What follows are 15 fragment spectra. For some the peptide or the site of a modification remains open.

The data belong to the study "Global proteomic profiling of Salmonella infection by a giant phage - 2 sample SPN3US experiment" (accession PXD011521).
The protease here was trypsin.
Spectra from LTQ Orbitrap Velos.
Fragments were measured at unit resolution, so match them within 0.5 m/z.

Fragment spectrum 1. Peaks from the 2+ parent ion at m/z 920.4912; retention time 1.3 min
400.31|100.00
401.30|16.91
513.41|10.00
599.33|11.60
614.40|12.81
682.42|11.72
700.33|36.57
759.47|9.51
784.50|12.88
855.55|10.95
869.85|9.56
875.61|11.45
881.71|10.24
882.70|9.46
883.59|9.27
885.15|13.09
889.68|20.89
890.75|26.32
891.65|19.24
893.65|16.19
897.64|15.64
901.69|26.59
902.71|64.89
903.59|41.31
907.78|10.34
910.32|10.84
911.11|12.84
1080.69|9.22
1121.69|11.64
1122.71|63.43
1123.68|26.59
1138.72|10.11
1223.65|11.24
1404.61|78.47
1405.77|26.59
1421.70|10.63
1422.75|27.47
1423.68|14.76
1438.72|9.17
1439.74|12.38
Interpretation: AVGEELC(cam)P(ox)ALGLTIPVGK
Certainty: 40%
Competing matches: none
Precursor neutral mass: 1838.968 Da
Interpreted peaks:
- y(4), 400.31
- y(4) iso1, 401.30
- y(5), 513.41
- b(6), 599.33
- y(6), 614.40
- b(7), 759.47
- y(8), 784.50
- y(17)²⁺, 885.15
- y(9), 897.64
- b(14)-H2O, 1422.75
- b(14)-H2O iso1, 1423.68

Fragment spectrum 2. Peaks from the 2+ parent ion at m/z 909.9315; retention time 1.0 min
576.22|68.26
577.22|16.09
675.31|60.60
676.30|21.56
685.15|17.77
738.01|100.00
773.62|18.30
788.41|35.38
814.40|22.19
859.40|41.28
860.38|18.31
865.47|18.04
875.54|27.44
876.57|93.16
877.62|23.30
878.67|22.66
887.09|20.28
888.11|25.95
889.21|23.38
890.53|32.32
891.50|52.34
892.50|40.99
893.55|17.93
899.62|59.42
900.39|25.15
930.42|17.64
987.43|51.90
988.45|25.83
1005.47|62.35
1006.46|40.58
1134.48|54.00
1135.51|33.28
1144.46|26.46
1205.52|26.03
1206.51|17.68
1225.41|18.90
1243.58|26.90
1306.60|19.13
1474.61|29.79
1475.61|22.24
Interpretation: GESAPATAFGAAIVGGDN(deam)GR
Certainty: 90%
Competing matches: none
Share of listed intensity explained: 56%; Precursor neutral mass: 1817.848 Da
Interpreted peaks:
- y(6), 576.22
- y(6) iso1, 577.22
- y(7), 675.31
- y(7) iso1, 676.30
- b(8), 685.15
- y(16)²⁺, 738.01
- y(17)²⁺, 773.62
- y(8), 788.41
- b(9)-H2O, 814.40
- y(9), 859.40
- y(9) iso1, 860.38
- y(10), 930.42
- y(11), 987.43
- y(11) iso1, 988.45
- y(12), 1134.48
- y(12) iso1, 1135.51
- b(13), 1144.46
- y(13), 1205.52
- y(13) iso1, 1206.51
- b(14), 1243.58
- y(14), 1306.60
- y(16), 1474.61
- y(16) iso1, 1475.61

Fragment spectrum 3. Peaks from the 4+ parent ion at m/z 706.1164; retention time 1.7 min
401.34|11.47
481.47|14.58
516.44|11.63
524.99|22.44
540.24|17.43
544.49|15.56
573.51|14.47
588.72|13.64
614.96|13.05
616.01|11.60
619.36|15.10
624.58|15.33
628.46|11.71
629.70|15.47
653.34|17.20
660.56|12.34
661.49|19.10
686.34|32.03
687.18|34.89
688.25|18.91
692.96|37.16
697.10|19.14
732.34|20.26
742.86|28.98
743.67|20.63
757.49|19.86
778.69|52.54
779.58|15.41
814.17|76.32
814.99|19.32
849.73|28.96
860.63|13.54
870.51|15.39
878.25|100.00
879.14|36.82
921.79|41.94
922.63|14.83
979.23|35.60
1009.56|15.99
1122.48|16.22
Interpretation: ELEHQLNDSGAAAIIIVSNFAHTLEK isolated at M+1
Certainty: 85%
Competing matches: VSSHNGEELRGYHKPIM(ox)LAGGIGNIR (prob. 5%)
The evidence is split between these peptides.
Share of listed intensity explained: 49%; Precursor neutral mass: 2820.436 Da (M+1 peak)
Interpreted peaks (top candidate):
- y(10)²⁺, 573.51
- y(18)³⁺, 614.96
- b(5)-H2O, 619.36
- y(19)³⁺, 653.34
- y(12)²⁺, 686.34
- b(6)-H2O, 732.34
- y(13)²⁺, 742.86
- y(14)²⁺, 778.69
- y(15)²⁺, 814.17
- y(16)²⁺, 849.73
- y(17)²⁺, 878.25
- y(18)²⁺, 921.79
- y(19)²⁺, 979.23

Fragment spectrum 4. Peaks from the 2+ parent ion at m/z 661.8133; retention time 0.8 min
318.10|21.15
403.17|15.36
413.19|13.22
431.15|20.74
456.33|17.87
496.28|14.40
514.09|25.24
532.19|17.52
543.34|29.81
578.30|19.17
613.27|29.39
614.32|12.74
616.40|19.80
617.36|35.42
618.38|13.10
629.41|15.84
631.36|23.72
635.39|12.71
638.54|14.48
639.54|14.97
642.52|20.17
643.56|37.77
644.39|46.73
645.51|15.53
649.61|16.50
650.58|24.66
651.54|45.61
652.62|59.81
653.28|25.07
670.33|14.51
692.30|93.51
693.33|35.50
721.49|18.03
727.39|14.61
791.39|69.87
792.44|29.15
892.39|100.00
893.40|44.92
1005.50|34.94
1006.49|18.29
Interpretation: SN(deam)DLTVNC(cam)LTGK
Certainty: 98%
Competing matches: none
Share of listed intensity explained: 58%; Precursor neutral mass: 1321.612 Da
Interpreted peaks:
- b(3), 318.10
- a(4), 403.17
- b(4)-H2O, 413.19
- b(4), 431.15
- b(5), 532.19
- y(5), 578.30
- b(6)-H2O, 613.27
- b(6)-H2O iso1, 614.32
- b(6), 631.36
- parent-H2O²⁺, 652.62
- y(6), 692.30
- y(6) iso1, 693.33
- b(7)-H2O, 727.39
- y(7), 791.39
- y(7) iso1, 792.44
- y(8), 892.39
- y(8) iso1, 893.40
- y(9), 1005.50
- y(9) iso1, 1006.49

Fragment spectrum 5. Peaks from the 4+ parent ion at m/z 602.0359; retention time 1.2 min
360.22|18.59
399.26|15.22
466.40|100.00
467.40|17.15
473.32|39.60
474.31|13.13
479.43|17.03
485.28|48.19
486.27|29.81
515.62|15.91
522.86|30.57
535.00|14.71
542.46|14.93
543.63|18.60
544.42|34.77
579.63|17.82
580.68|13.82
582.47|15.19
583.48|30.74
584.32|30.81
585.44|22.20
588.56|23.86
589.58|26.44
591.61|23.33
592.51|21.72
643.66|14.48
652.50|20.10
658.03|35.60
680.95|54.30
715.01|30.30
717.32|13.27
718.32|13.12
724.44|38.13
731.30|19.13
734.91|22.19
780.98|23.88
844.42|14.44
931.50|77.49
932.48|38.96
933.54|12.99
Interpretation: DFNPSGIILSGGPESTTEENSPR isolated at M+1
Certainty: 90%
Competing matches: none
Share of listed intensity explained: 22%; Precursor neutral mass: 2404.114 Da (M+1 peak)
Interpreted peaks:
- y(4), 473.32
- b(11)-H2O²⁺, 542.46
- b(12)²⁺, 579.63
- y(12)²⁺, 652.50
- y(13)²⁺, 680.95
- y(14)²⁺, 724.44
- y(6) or b(7), 731.30
- y(15)²⁺, 780.98
- b(8), 844.42

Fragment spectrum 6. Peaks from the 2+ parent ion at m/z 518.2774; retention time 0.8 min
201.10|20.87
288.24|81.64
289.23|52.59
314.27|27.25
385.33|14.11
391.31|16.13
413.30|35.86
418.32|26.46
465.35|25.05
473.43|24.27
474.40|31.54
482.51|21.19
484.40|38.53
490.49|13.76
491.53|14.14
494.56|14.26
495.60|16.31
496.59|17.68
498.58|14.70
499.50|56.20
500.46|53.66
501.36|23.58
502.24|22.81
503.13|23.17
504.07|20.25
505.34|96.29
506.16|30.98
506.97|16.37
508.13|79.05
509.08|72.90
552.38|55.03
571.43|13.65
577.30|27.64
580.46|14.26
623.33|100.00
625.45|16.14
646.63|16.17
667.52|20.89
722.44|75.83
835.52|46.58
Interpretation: AEIVASFE(me)R
Certainty: 85%
Competing matches: none
Share of listed intensity explained: 35%; Precursor neutral mass: 1034.540 Da
Interpreted peaks:
- b(2), 201.10
- b(3), 314.27
- a(4), 385.33
- b(4), 413.30
- y(7)²⁺, 418.32
- y(3), 465.35
- b(5), 484.40
- y(4), 552.38
- b(6), 571.43
- y(5), 623.33
- y(6), 722.44
- y(7), 835.52

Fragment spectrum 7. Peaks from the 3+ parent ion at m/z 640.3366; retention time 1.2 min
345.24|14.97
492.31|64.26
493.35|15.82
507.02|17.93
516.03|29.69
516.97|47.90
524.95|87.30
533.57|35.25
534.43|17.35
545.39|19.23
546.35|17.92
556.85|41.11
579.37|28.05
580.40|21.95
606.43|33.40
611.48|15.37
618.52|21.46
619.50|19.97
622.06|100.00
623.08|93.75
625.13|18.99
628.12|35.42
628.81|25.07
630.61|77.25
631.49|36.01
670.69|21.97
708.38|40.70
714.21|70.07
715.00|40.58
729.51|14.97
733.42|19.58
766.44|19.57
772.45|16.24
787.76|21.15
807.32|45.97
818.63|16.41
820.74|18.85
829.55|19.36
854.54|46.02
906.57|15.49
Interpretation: VKDDLQ(deam)ELAVVESFPTK
Certainty: 80%
Competing matches: none
Precursor neutral mass: 1917.988 Da
Interpreted peaks:
- y(3), 345.24
- y(4), 492.31
- y(4) iso1, 493.35
- b(10)²⁺, 556.85
- y(5), 579.37
- b(11)²⁺, 606.43
- y(6), 708.38
- b(13)²⁺, 714.21
- y(7), 807.32
- b(7), 829.55
- y(8), 906.57

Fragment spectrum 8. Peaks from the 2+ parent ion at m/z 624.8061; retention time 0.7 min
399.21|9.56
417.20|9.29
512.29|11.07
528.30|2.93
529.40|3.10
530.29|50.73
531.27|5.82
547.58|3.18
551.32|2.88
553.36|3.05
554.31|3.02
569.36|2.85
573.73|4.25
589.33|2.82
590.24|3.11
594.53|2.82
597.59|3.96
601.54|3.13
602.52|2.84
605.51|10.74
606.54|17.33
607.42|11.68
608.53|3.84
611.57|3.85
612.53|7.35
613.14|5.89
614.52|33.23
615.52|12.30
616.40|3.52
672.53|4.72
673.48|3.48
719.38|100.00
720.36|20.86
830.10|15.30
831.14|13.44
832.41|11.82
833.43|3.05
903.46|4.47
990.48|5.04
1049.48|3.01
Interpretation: (ac)-SESAIPAEQFK
Certainty: 85%
Competing matches: none
Share of listed intensity explained: 55%; Precursor neutral mass: 1247.598 Da
Interpreted peaks:
- b(4)-H2O, 399.21
- b(4), 417.20
- b(5)-H2O, 512.29
- b(5), 530.29
- b(5) iso1, 531.27
- y(4), 551.32
- y(6), 719.38
- y(6) iso1, 720.36
- y(7), 832.41
- y(7) iso1, 833.43
- y(8), 903.46
- y(9), 990.48

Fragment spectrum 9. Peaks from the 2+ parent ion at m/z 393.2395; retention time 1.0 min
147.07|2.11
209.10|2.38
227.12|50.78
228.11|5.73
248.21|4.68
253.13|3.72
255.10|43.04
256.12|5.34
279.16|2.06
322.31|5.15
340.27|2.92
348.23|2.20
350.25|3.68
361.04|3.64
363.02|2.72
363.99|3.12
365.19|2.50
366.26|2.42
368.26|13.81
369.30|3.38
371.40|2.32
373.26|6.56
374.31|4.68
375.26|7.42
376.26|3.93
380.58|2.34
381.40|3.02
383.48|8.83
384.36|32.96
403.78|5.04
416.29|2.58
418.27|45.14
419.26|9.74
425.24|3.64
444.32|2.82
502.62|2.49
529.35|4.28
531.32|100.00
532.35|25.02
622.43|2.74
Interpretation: (+26)-DLLGITK
Certainty: 85%
Competing matches: none
Share of listed intensity explained: 77%; Precursor neutral mass: 784.464 Da
Interpreted peaks:
- y(1), 147.07
- a(2), 227.12
- y(2), 248.21
- b(2), 255.10
- a(3), 340.27
- b(3)-H2O, 350.25
- b(3), 368.26
- b(3) iso1, 369.30
- parent-H2O²⁺, 384.36
- y(4), 418.27
- y(4) iso1, 419.26
- b(4), 425.24
- y(5), 531.32
- y(5) iso1, 532.35

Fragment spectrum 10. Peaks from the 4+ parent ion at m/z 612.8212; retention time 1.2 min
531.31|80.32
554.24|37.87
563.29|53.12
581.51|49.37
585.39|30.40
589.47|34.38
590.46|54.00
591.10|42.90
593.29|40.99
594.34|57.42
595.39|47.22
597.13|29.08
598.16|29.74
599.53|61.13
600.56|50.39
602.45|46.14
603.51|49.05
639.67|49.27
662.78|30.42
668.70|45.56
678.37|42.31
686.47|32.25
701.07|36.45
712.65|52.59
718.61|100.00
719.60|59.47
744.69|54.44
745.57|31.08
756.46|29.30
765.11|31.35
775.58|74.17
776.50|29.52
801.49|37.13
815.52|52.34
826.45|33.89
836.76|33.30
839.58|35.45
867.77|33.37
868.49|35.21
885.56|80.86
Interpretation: LYQAQTLTQQESHQLFSAVVR isolated at M+1
Certainty: 70%
Competing matches: none
Precursor neutral mass: 2447.256 Da (M+1 peak)
Interpreted peaks:
- y(5), 531.31
- y(6), 678.37
- y(12)²⁺, 701.07
- y(13)²⁺ or b(13)²⁺, 765.11
- y(14)²⁺, 815.52
- b(15)²⁺, 885.56

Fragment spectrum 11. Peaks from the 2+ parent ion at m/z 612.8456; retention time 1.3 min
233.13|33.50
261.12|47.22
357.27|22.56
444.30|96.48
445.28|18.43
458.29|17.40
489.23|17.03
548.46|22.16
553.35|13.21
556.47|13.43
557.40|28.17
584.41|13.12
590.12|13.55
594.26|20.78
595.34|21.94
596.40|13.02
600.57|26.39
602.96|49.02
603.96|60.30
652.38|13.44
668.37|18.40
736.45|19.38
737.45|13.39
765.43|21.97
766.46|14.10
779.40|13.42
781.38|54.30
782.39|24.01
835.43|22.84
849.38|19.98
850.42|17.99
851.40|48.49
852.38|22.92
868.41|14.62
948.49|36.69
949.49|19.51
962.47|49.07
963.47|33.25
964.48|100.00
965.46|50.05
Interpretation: not identified
Precursor neutral mass: 1223.677 Da

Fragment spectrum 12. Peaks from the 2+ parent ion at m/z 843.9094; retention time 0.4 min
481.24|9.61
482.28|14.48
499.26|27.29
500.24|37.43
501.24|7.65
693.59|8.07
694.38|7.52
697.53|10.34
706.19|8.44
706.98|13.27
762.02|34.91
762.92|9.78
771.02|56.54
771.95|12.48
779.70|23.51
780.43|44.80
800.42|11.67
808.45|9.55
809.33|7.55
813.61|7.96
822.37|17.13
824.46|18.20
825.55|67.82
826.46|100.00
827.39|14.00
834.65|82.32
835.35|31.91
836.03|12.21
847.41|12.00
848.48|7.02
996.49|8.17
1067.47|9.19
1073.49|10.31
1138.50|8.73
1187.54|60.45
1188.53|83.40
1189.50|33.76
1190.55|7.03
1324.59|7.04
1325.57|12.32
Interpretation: SGGVTFAARPQ(deam)DHSQK
Certainty: 90%
Competing matches: SGGVTFAARPQDHSQ(deam)K (prob. 5%)
These differ only in where the modification sits.
Share of listed intensity explained: 43%; Precursor neutral mass: 1685.804 Da
Interpreted peaks (top candidate):
- y(4)-H2O, 481.24
- y(4)-NH3, 482.28
- y(4), 499.26
- b(14)²⁺, 706.98
- b(15)²⁺, 771.02
- y(15)²⁺, 800.42
- y(7)-H2O, 822.37
- parent-H2O²⁺, 834.65
- b(9), 847.41
- b(9) iso1, 848.48
- y(8), 996.49
- y(9), 1067.47
- b(11), 1073.49
- y(10), 1138.50
- b(12), 1188.53
- b(12) iso1, 1189.50
- b(13), 1325.57

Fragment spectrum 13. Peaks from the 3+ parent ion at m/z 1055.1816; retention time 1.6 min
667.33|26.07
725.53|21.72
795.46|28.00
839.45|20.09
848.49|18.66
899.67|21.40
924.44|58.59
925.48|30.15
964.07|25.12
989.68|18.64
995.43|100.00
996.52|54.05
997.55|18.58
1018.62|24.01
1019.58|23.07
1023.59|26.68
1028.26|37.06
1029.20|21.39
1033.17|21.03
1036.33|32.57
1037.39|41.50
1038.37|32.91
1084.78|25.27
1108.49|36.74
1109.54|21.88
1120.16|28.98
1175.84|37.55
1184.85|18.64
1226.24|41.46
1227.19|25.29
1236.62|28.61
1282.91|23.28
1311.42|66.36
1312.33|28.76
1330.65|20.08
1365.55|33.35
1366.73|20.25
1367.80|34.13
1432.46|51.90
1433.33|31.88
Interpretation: WLELGLTDEEKQNQLEQLAEQYDELK isolated at M+1
Certainty: 75%
Competing matches: WLELGLTDEEKQN(deam)QLEQLAEQYDELK (prob. 5%)
Precursor neutral mass: 3162.523 Da (M+1 peak)
Interpreted peaks (top candidate):
- y(5), 667.33
- y(6) or b(7)-H2O, 795.46
- b(15)²⁺, 899.67
- y(7), 924.44
- y(7) iso1, 925.48
- b(16)²⁺, 964.07
- y(8), 995.43
- y(8) iso1, 996.52
- b(17)²⁺, 1028.26
- b(18)²⁺, 1084.78
- y(9), 1108.49
- y(9) iso1, 1109.54
- b(19)²⁺, 1120.16
- y(19)²⁺, 1175.84
- b(20)²⁺, 1184.85
- y(20)²⁺, 1226.24
- y(10), 1236.62
- y(21)²⁺, 1282.91
- y(22)²⁺, 1311.42
- y(11), 1365.55
- y(11) iso1, 1366.73
- y(23)²⁺, 1367.80
- y(24)²⁺, 1432.46

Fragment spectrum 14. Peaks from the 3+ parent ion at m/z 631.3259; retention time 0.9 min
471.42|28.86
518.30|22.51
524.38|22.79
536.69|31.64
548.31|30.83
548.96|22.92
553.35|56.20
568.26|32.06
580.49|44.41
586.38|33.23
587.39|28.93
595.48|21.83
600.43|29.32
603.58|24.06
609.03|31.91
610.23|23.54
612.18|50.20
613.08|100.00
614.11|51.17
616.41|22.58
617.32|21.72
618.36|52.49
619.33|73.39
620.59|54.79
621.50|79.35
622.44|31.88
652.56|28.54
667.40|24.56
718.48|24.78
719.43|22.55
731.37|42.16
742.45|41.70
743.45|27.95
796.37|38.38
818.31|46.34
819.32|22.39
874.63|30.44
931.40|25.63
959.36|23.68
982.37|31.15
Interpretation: IAEDGSPQALIENPPSPR isolated at M+1
Certainty: 60%
Competing matches: PVYFLASPGAGNVAGTSAGR (prob. 15%)
The evidence is split between these peptides.
Precursor neutral mass: 1890.956 Da (M+1 peak)
Interpreted peaks (top candidate):
- b(11)²⁺, 548.31
- y(5), 553.35
- b(12)²⁺, 613.08
- y(6), 667.40
- b(14)²⁺, 718.48
- y(7), 796.37
- b(10), 982.37

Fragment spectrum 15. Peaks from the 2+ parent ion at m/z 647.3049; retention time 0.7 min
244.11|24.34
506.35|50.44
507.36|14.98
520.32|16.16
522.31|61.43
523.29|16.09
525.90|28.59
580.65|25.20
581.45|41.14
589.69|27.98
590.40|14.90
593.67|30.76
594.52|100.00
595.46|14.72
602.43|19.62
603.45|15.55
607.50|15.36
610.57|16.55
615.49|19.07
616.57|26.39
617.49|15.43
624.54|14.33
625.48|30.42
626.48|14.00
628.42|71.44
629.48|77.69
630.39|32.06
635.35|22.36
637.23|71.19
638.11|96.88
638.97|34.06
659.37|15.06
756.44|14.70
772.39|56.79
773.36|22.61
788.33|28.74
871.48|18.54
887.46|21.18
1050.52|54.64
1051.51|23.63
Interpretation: unassigned
Precursor neutral mass: 1292.595 Da